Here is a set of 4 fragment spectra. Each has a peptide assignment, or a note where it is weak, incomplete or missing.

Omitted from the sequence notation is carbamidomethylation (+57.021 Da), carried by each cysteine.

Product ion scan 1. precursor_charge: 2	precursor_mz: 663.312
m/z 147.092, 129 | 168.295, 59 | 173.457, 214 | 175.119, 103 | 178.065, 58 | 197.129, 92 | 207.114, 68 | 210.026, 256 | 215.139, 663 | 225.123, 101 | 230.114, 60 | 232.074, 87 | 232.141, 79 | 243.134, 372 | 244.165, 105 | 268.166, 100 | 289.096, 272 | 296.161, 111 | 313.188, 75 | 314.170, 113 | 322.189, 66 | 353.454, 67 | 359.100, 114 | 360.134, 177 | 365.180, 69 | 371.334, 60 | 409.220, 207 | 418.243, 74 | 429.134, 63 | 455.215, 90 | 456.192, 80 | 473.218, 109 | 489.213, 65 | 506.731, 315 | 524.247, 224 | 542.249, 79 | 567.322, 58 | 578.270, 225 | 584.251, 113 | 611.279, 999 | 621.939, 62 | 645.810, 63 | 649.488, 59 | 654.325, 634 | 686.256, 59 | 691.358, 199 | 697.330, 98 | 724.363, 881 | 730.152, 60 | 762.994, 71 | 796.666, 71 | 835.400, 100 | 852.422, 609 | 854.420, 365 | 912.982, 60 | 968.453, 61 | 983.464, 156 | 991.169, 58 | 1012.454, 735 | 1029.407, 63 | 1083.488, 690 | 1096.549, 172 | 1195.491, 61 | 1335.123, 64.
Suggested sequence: ELACQISDSFR
Confidence in the match: almost certain, 99%
Modifications: only the fixed ones
Fragment matches: y1 +R at 175.119; y2 +F at 322.189; y3 +S at 409.220; y4 +D at 524.247; y5 +S at 611.279; y6 +I at 724.363; y7 +Q at 852.422; y8 +C at 1012.454; y8++ at 506.731; y9 +A at 1083.488; y9++ at 542.249; b2 +EL at 243.134; b3 +A at 314.170; y7-NH3 at 835.400; b2-H2O at 225.123; b3-H2O at 296.161; b4-H2O at 456.192; b5-H2O at 584.251; b6-H2O at 697.330; a2 at 215.139; internal AC at 232.074; internal CQ at 289.096; internal ACQ at 360.134; internal LACQ at 473.218; internal CQIS at 489.213

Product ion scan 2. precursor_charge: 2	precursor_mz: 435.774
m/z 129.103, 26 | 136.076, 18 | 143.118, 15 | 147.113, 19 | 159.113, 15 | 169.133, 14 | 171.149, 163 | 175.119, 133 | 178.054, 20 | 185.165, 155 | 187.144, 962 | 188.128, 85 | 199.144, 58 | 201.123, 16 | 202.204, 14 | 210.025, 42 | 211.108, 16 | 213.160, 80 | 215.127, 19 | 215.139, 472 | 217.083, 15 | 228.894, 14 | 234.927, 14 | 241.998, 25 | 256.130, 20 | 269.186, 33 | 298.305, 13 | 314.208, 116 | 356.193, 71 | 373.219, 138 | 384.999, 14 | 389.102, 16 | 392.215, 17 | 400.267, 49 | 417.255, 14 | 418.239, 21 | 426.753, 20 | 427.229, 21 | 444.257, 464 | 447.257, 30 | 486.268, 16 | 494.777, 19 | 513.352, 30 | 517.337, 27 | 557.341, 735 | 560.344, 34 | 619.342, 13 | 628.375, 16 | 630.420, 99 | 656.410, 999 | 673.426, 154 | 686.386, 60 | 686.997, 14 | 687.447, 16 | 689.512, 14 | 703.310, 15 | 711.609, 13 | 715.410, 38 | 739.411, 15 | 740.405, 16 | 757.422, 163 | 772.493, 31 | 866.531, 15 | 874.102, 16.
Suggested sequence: TLVIAPTR
Confidence in the match: more likely than not, 65%
Could also be: TLVLAPTR (less likely, 35%)
Fragment matches, assuming the first: y1 +R at 175.119; y3 +PT at 373.219; y4 +A at 444.257; y5 +I at 557.341; y6 +V at 656.410; b2 +TL at 215.139; b3 +V at 314.208; y3-NH3 at 356.193; y4-NH3 at 427.229; a2 at 187.144; internal LV-CO at 185.165; internal LV at 213.160

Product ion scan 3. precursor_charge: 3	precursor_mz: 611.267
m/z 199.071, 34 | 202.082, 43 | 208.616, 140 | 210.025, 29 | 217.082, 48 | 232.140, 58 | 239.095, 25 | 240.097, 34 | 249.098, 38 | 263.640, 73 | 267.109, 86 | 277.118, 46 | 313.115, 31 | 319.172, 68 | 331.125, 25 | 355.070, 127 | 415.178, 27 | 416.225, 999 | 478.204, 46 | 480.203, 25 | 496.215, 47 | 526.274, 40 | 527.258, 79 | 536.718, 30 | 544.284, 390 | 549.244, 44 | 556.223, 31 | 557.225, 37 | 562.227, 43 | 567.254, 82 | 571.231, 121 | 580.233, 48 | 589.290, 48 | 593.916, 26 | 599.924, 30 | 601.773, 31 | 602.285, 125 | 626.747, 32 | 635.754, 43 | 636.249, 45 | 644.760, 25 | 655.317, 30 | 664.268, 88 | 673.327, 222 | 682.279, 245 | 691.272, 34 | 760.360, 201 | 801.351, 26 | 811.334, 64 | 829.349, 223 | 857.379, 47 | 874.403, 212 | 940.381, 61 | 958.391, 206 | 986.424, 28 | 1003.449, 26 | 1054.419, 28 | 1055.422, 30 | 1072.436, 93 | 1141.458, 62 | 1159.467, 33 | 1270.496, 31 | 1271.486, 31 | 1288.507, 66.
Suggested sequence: EHTQADFENSEQPSGR
Confidence in the match: almost certain, 99%
Modifications: none
Fragment matches: y2 +GR at 232.140; y3 +S at 319.172; y4 +P at 416.225; y4++ at 208.616; y5 +Q at 544.284; y6 +E at 673.327; y7 +S at 760.360; y8 +N at 874.403; y9 +E at 1003.449; b2 +EH at 267.109; b4 +TQ at 496.215; b5 +A at 567.254; b6 +D at 682.279; b7 +F at 829.349; b7++ at 415.178; b8 +E at 958.391; b9 +N at 1072.436; b9++ at 536.718; b10 +S at 1159.467; b10++ at 580.233; b11 +E at 1288.507; b11++ at 644.760; y5-H2O at 526.274; y5-NH3 at 527.258; y5-H2O++ at 263.640; y6-H2O at 655.317; y8-NH3 at 857.379; y9-NH3 at 986.424; b2-H2O at 249.098; b4-H2O at 478.204; b4-NH3++ at 240.097; b5-H2O at 549.244; b6-H2O at 664.268; b7-H2O at 811.334; b8-H2O at 940.381; b9-H2O at 1054.419; b10-H2O at 1141.458; b10-H2O++ at 571.231; b11-H2O at 1270.496; b11-NH3 at 1271.486; b11-H2O++ at 635.754; b11-NH3++ at 636.249; a7 at 801.351; internal SE-H2O at 199.071; internal NS at 202.082; internal SE at 217.082; internal FE at 277.118; internal ENS-H2O at 313.115; internal ENS at 331.125; b9-H2O 13C at 1055.422

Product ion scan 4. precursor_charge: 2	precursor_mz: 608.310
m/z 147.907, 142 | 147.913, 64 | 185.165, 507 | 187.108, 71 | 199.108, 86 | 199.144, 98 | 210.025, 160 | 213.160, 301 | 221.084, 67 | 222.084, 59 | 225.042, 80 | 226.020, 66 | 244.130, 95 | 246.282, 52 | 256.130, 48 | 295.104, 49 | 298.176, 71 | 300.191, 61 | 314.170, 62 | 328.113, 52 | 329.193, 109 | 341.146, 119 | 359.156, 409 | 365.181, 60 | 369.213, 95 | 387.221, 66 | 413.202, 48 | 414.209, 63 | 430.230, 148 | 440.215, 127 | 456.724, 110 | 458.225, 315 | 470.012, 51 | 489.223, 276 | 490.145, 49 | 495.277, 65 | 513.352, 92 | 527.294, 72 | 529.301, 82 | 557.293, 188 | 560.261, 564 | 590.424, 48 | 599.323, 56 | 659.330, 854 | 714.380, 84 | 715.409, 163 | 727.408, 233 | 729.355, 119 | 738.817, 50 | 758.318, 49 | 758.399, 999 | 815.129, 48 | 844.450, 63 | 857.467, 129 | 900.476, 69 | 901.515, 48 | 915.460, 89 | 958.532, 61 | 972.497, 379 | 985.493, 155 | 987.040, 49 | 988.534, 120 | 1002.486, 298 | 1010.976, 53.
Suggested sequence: SGVDVVVACPGR
Confidence in the match: almost certain, 99%
Modifications: only the fixed ones
Fragment matches: y3 +PGR at 329.193; y4 +C at 489.223; y5 +A at 560.261; y6 +V at 659.330; y7 +V at 758.399; y8 +V at 857.467; y9 +D at 972.497; b3 +SGV at 244.130; b4 +D at 359.156; b5 +V at 458.225; b6 +V at 557.293; b4-H2O at 341.146; b5-H2O at 440.215; a5 at 430.230; a6 at 529.301; internal VV at 199.144; internal VDV at 314.170

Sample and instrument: The material is from Dehalococcoides mccartyi CBDB1. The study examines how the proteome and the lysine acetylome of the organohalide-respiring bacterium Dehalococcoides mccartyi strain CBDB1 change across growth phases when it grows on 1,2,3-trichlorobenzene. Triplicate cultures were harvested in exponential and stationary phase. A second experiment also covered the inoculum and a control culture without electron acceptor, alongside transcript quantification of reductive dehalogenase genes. The sample: strain: CBDB1; material: cells; medium: carbonate-buffered synthetic medium with acetate, hydrogen and 1,2,3-trichlorobenzene. The digest was prepared with trypsin.